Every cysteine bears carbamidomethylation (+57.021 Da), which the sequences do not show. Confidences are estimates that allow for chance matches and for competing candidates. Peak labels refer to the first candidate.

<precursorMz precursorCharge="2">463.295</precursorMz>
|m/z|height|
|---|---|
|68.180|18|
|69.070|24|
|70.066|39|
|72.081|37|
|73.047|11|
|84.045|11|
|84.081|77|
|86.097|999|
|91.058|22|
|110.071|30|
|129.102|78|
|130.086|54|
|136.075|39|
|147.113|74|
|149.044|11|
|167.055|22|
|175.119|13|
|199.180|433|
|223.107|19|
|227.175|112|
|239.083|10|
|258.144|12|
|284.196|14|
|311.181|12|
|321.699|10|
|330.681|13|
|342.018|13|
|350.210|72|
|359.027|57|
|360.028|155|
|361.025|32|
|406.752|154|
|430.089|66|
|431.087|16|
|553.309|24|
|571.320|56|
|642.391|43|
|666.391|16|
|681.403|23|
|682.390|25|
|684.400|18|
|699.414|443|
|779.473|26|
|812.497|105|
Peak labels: immonium P 70.066, immonium E-H2O 84.045, immonium K-NH3 84.081, immonium L/I 86.097, y1-H2O 129.102, y1-NH3 130.086, y1 147.113, a2 199.180, b2 227.175, y2-H2O 258.144, b3 284.196, internal-GPR 311.181, y5(2+) 321.699, y6(2+) 350.210, y7(2+) 406.752, y5 642.391, y6-H2O 681.403, y6-NH3 682.390, y6 699.414, b7 779.473, y7 812.497
Possible peptides:
  ILGPRLEK (very strong, 98%)
Modified residues: none; Elemental formula: C42H76N12O11; Matched intensity: 80%; Cleavages seen: 4 of 7; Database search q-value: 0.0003; Neutral mass: 924.575 Da

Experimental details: Species listed for the study: Homo sapiens and Mus musculus. Enzyme used for proteolysis: trypsin. Acquired on Q Exactive.